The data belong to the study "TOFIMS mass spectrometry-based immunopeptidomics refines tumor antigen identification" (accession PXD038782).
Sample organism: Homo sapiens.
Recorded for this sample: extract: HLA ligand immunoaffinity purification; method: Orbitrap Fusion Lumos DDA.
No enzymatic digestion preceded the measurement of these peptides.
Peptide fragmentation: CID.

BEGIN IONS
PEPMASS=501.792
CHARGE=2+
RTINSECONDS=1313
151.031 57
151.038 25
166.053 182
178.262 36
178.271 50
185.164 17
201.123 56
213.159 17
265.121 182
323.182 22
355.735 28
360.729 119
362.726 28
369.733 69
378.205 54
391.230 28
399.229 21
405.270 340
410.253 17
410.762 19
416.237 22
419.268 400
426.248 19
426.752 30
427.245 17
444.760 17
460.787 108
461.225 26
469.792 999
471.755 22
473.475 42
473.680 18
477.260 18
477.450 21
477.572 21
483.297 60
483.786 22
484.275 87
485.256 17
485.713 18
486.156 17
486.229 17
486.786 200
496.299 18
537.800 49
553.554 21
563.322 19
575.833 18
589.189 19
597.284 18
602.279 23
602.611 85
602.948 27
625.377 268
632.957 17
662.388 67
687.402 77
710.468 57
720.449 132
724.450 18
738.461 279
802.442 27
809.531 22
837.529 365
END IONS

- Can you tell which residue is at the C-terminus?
  The residue is methionine (M).

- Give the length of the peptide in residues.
  Residue count: 9.

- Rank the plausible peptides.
  SPRVGKIVM[+15.9949]
Certainty: 0.99

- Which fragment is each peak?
  y1 at 166.053 | y2 at 265.121 | y3 at 378.205 | y5 at 563.322 | y6 at 662.388 | b6 at 625.377 | b7 at 738.461 | b7++ at 369.733 | b8 at 837.529 | b8++ at 419.268 | y2-CH4SO at 201.123 | b3-H2O at 323.182 | b7-H2O at 720.449 | b7-H2O++ at 360.729 | a7 at 710.468 | a8 at 809.531 | prec-CH4SO++ at 469.792 | int IV-CO at 185.164 | int IV at 213.159 | int PRVG at 410.253

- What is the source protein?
  Aldehyde dehydrogenase family 3 member B1 (ALDH3B1, P43353), residues 189 to 197; the same sequence is also encoded elsewhere (other genes: 1).

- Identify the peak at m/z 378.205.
  The annotation at m/z 378.205 is y3, which stands for the last 3 residues (IVM), charge 1+.